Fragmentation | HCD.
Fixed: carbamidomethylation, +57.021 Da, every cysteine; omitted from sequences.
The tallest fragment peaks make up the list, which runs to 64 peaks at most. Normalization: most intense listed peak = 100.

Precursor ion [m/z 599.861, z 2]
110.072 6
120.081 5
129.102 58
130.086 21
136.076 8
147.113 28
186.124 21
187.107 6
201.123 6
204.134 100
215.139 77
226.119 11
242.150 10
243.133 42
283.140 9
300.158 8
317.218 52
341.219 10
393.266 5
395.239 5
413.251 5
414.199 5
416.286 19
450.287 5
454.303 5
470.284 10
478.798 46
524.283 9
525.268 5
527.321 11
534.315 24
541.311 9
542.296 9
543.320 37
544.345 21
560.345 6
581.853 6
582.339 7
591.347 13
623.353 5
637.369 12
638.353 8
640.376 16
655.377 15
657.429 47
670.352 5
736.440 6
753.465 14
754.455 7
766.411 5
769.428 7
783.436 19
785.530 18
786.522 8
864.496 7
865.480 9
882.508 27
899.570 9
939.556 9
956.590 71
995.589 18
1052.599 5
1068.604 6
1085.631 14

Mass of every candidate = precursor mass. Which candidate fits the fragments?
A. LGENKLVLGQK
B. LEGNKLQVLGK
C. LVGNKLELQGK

LEGNKLQVLGK, option B. b and y ion matches: 15 for A, 22 for B and 7 for C.

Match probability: 0.99
Fragment ions:
ion	m/z
y(2)	204.134
a(2)	215.139
y(9)	956.590
y(1)-H2O	129.102
y(3)	317.218
y(6)	657.429
y(9)^2	478.798
b(2)	243.133
y(10)^2	543.320
y(1)	147.113
b(8)	882.508
y(10)-H2O^2	534.315
y(1)-NH3	130.086
y(2)-H2O	186.124
y(5)	544.345
y(4)	416.286
b(7)	783.436
b(9)	995.589
y(7)	785.530
b(6)	655.377
y(10)	1085.631
p-NH3^2	591.347
b(6)-H2O	637.369
y(5)-NH3	527.321
internal-LQV	341.219
internal-LQ	242.150
y(9)-NH3^2	470.284
b(5)-H2O	524.283
y(9)-NH3	939.556
b(5)	542.296
b(8)-NH3	865.480
y(8)	899.570
b(3)	300.158
b(6)-NH3	638.353
b(8)-H2O	864.496
y(2)-NH3	187.107
y(10)-NH3	1068.604
b(4)	414.199
internal-GNKL	413.251
b(5)-NH3	525.268
b(7)-NH3	766.411
y(7)^2	393.266
internal-LQVL	454.303
y(8)^2	450.287